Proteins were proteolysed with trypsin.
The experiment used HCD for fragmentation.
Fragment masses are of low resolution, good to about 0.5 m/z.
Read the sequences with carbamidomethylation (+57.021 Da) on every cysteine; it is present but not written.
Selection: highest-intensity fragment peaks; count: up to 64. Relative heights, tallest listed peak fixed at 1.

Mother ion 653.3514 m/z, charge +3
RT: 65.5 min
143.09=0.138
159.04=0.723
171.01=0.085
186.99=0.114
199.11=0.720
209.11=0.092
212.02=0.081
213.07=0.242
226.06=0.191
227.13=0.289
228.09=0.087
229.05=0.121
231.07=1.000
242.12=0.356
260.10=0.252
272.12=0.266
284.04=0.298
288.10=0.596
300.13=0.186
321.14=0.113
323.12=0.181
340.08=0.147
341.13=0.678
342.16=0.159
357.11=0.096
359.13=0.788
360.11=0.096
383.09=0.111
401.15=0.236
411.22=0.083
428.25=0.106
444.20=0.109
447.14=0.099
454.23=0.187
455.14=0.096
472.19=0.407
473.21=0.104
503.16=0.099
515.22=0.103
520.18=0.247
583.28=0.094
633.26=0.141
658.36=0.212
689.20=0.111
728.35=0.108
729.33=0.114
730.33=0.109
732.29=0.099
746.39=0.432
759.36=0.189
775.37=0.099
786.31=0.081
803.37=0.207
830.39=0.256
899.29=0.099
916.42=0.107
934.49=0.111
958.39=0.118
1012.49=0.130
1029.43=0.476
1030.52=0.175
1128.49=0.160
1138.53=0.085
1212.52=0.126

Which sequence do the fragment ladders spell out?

From precursor m/z 653.3514 and charge 3+, the neutral mass comes to 1957.032 Da.

y series, C-terminal end first, starting from the mass of water plus a proton (19.018):
y2 231.07: +212.05 = a gap, perhaps D + P, or L/I + V
y3 359.13: +128.06 = K/Q
y4 472.19: +113.06 = L/I
y5 658.36: +186.17 = W
y6 759.36: +101.00 = T
y7 830.39: +71.03 = A
y? 1212.52: +382.13 = a gap that this step does not resolve
Final y -> MH+: 745.52 = a gap that this step does not resolve

b series, N-terminal residue first, counted from a proton (1.007):
b2 227.13: +226.12 = a gap, perhaps E + P, or L/I + L/I
b3 341.13: +114.00 = N
b5 583.28: +242.15 = a gap, perhaps E + L/I, or K/Q + N
b6 746.39: +163.11 = Y
b8 958.39: +212.00 = a gap, perhaps D + P, or L/I + V
b9 1029.43: +71.04 = A
b10 1128.49: +99.06 = V

Reading, N- to C-terminus: [gap 226.12]N[gap 242.15]Y[gap 212.00]AVATWL(K/Q)[gap 212.05] (unresolved stretches are given as masses). L is written for L/I.

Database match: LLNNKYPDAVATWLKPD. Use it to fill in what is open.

LL weighs 226.168, for the gap of 226.12.
NK weighs 242.138, for the gap of 242.15.
PD weighs 212.080, for the gap of 212.00.
PD weighs 212.080, for the gap of 212.05.
The peptide's calculated mass is 1957.031 Da.

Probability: 0.99
What each peak is: 231.07 y2, 359.13 y3, 159.04 immonium W, 199.11 a2, 341.13 b3, 1029.43 b9, 746.39 b6, 472.19 y4, 227.13 b2, 830.39 y7, 213.07 y2-H2O, 658.36 y5, 759.36 y6, 454.23 y4-H2O, 323.12 b3-H2O, 1030.52 b9 13C, 1128.49 b10, 1212.52 y11, 958.39 b8, 729.33 b6-NH3, 728.35 b6-H2O, 473.21 y4 13C, 515.22 b9++, 360.11 y3 13C, 583.28 b5, 209.11 b2-H2O